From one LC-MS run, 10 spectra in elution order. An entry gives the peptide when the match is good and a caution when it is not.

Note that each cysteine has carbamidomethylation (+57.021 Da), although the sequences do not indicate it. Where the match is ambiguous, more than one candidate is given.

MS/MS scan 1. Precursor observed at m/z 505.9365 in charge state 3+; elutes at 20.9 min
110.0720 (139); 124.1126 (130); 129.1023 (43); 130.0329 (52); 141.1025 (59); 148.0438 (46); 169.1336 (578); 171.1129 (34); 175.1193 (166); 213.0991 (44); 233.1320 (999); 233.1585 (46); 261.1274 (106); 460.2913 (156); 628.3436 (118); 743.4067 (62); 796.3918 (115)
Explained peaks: y1 +R = 175.12 | y4 +ATL = 460.29 | y7 +PAD = 743.41 | y12++ = 628.34 | b2 +M[+15.9949]L = 261.13 | a2 = 233.13
Peptide candidates: {"M[+15.9949]LPTGTRPADATLR": "90%"}

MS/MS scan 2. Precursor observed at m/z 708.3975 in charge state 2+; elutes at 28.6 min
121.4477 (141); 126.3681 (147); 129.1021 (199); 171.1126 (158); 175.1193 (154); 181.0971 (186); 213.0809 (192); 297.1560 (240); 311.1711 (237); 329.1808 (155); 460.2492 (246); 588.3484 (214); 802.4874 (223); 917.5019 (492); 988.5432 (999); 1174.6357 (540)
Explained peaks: y1 +R = 175.12 | y4 +PTS = 460.25 | y5 +K = 588.35 | y7 +TI = 802.49 | y8 +D = 917.50 | y9 +A = 988.54 | y11 +SV = 1174.64 | b4 = 329.18 | b4-H2O = 311.17 | int VA = 171.11
Peptide candidates: {"GAISVADTIKPTSR": "99%"}

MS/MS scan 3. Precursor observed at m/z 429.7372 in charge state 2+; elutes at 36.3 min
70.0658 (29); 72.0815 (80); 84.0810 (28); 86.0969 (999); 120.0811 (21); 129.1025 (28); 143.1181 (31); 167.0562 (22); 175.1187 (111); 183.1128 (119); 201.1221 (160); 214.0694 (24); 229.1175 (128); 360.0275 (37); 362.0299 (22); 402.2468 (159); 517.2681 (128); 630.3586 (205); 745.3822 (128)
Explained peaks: y1 +R = 175.12 | y3 +QV = 402.25 | y4 +D = 517.27 | y5 +L = 630.36 | y6 +D = 745.38 | b2 +LD = 229.12 | a2 = 201.12 | imm(V) = 72.08 | imm(L/I) = 86.10
Peptide candidates: {"LDLDQVR": "50%", "IDLDQVR": "50%"}

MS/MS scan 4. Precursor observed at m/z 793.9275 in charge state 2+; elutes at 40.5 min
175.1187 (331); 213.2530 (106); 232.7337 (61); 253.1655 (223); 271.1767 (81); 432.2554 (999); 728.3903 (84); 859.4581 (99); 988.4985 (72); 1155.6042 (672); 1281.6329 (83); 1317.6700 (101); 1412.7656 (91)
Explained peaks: y1 +R = 175.12 | y4 +GSI = 432.26 | y9 = 859.46 | y10 +E = 988.50 | y13 +SEI = 1317.67 | b6 = 728.39 | b11 = 1155.60 | b14 +GSI = 1412.77 | y2-NH3 = 271.18 | b2-NH3 = 253.17 | b13-H2O = 1281.63
Peptide candidates: {"LRSEIEAGIADGSIR": "90%"}

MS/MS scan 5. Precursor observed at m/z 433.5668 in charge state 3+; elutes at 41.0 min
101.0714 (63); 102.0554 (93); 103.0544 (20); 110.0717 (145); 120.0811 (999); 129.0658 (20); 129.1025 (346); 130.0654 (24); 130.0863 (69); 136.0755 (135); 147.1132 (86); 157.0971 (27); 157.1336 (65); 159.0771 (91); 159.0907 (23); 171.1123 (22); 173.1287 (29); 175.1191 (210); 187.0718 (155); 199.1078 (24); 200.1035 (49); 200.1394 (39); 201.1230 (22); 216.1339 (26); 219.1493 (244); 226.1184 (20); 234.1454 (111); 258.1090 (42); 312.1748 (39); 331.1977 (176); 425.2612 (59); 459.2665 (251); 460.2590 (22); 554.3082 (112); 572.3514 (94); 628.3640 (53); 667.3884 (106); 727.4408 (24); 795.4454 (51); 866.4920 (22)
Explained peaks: y1 +R = 175.12 | y2 +H = 312.17 | y3 +L = 425.26 | y4 +E = 554.31 | y5 +I = 667.39 | y6 +Q = 795.45 | y7 +A = 866.49 | y8-H2O++ = 460.26 | a2 = 219.15 | int DA-CO = 159.08 | int DA = 187.07 | int AQ = 200.10 | int DAA = 258.11 | imm(Q) = 101.07 | imm(E) = 102.06 | imm(H) = 110.07 | imm(F) = 120.08
Peptide candidates: {"FVDAAQIELHR": "99%"}

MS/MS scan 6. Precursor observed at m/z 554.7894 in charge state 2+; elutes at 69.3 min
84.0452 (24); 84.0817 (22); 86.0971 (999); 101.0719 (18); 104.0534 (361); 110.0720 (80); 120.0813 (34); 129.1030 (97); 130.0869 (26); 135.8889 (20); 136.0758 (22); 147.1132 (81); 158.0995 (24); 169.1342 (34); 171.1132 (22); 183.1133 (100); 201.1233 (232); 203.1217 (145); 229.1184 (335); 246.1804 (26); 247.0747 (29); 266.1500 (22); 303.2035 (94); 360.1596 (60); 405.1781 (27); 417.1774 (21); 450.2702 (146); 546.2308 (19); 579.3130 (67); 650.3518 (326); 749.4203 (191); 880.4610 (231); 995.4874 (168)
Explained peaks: y1 +K = 147.11 | y2 +V = 246.18 | y3 +G = 303.20 | y4 +F = 450.27 | y5 +E = 579.31 | y6 +A = 650.35 | y7 +V = 749.42 | y8 +M = 880.46 | y9 +D = 995.49 | b2 +ID = 229.12 | b3 +M = 360.16 | y1-H2O = 129.10 | y1-NH3 = 130.09 | a2 = 201.12 | int VA = 171.11 | int DM = 247.07 | int AEFG = 405.18 | int DMVA = 417.18 | imm(E-H2O) = 84.05 | imm(K-NH3) = 84.08 | imm(L/I) = 86.10 | imm(M) = 104.05 | imm(F) = 120.08
Peptide candidates: {"IDMVAEFGVK": "99%"}

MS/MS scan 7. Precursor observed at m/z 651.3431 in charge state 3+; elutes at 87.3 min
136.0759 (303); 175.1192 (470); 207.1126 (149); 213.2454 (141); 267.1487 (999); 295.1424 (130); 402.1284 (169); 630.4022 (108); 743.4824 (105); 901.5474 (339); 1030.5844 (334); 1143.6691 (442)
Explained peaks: y1 +R = 175.12 | y5 = 630.40 | y6 +I = 743.48 | y8 +GT = 901.55 | y9 +E = 1030.58 | y10 +I = 1143.67 | b2 +FF = 295.14 | a2 = 267.15 | int NDGD = 402.13
Peptide candidates: {"FFNDGDIIEGTIVKIDR": "90%"}

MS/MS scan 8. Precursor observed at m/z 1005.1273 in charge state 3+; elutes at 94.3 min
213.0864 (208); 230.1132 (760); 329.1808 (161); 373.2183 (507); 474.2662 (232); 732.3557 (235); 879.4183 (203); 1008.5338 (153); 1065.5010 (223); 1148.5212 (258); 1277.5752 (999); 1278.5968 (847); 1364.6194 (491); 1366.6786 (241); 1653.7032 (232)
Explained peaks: y3 +PTR = 373.22 | y4 +T = 474.27 | y7 +FEE = 879.42 | y8 +W = 1065.50 | y10 +PD = 1277.58 | y11 +S = 1364.62 | y14 +DSS = 1653.70 | b2 +TQ = 230.11 | b3 +V = 329.18 | b11 = 1148.52 | b2-NH3 = 213.09
Peptide candidates: {"TQVQGAFESAEIVDSSSPDWFEETPTR": "85%", "TQVQGAFDSAEIIDSSSPDWFEETPTR": "5%"}

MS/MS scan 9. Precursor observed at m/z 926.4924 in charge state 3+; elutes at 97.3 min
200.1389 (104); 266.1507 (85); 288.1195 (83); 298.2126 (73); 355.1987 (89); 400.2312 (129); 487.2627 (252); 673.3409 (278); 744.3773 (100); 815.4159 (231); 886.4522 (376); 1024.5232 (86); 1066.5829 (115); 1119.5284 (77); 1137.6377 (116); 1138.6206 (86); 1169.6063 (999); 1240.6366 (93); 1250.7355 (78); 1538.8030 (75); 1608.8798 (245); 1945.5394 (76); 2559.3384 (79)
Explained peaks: y3 +PQR = 400.23 | y4 +S = 487.26 | y5 +W = 673.34 | y6 +A = 744.38 | y7 +A = 815.42 | y8 +A = 886.45 | y11 +PSV = 1169.61 | y12 +A = 1240.64 | b3 +ALL = 298.21 | b10 = 1066.58 | b11 +A = 1137.64 | int SAE = 288.12 | int APSV = 355.20
Peptide candidates: {"ALLTDPDRLAALSAEAPSVAAAWSPQR": "90%"}

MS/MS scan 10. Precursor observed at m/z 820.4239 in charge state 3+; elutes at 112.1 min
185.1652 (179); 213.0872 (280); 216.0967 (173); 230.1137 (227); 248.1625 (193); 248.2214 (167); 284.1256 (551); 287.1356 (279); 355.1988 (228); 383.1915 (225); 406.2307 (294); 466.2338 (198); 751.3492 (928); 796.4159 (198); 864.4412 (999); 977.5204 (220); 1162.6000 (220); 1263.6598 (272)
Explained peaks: y2 +TK = 248.16 | y4 +SA = 406.23 | y7 +SEE = 751.35 | y8 +L = 864.44 | y9 +L = 977.52 | y11 +NA = 1162.60 | y12 +T = 1263.66 | b2 +TQ = 230.11 | b3 +G = 287.14 | b2-NH3 = 213.09 | b8-H2O = 796.42 | int TN = 216.10 | int PDA = 284.13 | int VPDA = 383.19
Peptide candidates: {"TQGSIIDVPDAVTNALLSEESATK": "90%"}

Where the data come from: The material is from Microbacterium sp. Sample conditions: strain: HG3. enzyme=trypsin. Note that the instrument was Q Exactive HF.